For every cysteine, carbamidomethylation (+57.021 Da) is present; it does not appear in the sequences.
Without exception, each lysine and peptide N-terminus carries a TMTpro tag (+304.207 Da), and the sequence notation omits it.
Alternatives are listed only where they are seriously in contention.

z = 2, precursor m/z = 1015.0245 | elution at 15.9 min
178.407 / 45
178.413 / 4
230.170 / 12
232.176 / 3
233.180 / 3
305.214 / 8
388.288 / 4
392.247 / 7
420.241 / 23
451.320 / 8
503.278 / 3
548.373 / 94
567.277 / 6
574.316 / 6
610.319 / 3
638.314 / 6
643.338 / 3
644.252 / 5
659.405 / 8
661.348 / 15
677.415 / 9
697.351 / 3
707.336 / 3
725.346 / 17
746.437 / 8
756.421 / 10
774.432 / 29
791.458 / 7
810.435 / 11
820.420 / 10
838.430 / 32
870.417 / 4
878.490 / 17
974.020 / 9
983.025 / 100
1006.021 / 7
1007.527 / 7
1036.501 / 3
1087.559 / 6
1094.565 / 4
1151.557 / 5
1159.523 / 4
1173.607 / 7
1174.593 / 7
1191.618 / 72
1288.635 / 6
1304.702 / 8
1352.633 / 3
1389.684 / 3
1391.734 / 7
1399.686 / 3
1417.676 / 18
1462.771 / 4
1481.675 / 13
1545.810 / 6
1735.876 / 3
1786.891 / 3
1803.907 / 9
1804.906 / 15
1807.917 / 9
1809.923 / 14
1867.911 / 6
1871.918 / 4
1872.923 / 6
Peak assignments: [(983.03, "p-CH4SO^2+"), (548.37, "y(2)"), (1191.62, "y(8)"), (838.43, "b(5)"), (774.43, "y(4)-NH3"), (420.24, "b(1)"), (1417.68, "b(11)-CH4SO"), (725.35, "b(4)"), (878.49, "y(5)"), (661.35, "b(4)-CH4SO"), (1481.68, "b(11)"), (810.44, "a(5)"), (820.42, "b(5)-H2O"), (677.42, "y(3)"), (659.41, "y(3)-H2O"), (305.21, "tag ion"), (451.32, "y(1)"), (1304.70, "y(9)"), (1391.73, "y(10)"), (392.25, "a(1)"), (1174.59, "y(8)-NH3"), (1007.53, "y(6)"), (791.46, "y(4)"), (1006.02, "p-H2O^2+"), (1173.61, "y(8)-H2O"), (1545.81, "y(12)-CH4SO"), (1087.56, "b(8)-CH4SO"), (1288.64, "b(10)-CH4SO"), (638.31, "b(3)"), (567.28, "b(2)"), (574.32, "b(3)-CH4SO"), (1151.56, "b(8)"), (644.25, "internal PSESNE"), (1462.77, "y(11)"), (1094.57, "y(7)"), (503.28, "b(2)-CH4SO"), (1352.63, "b(10)"), (707.34, "b(4)-H2O"), (697.35, "a(4)"), (610.32, "a(3)")]
Best hit: DM(ox)ASLPSESNEPK (99%)
PTMs: oxidation on M2
Elemental formula: C73[13C]14H143N17[15N]4O31S
Precursor error: +0.7 ppm
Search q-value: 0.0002
Taxon: Homo sapiens
Residues whose order the peaks leave open: none

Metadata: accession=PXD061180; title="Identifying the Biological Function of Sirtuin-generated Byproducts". Sample source (organism): Homo sapiens. The study asks whether O-acetyl-ADP-ribose, a byproduct of sirtuin deacetylation, and related metabolites bind proteins. HCT116 cell lysates were treated with water or each metabolite, heated over a temperature gradient, and the soluble proteome was quantified in one TMTpro multiplex using a proteome integral solubility (PISA) assay. The runs are basic reversed-phase fractions of that single multiplex. Conditions of this sample: strain: HCT116; material: cell lysate; extract: soluble fraction after 48-58 °C heat gradient; multiplexed treatments: water control, O-acetyl-ADP-ribose, ADP-ribose, nicotinamide, NAD, AMP (1 mM each). Peptides were produced with trypsin as the protease. The instrument was Orbitrap Fusion Lumos, and the fragmentation method was HCD.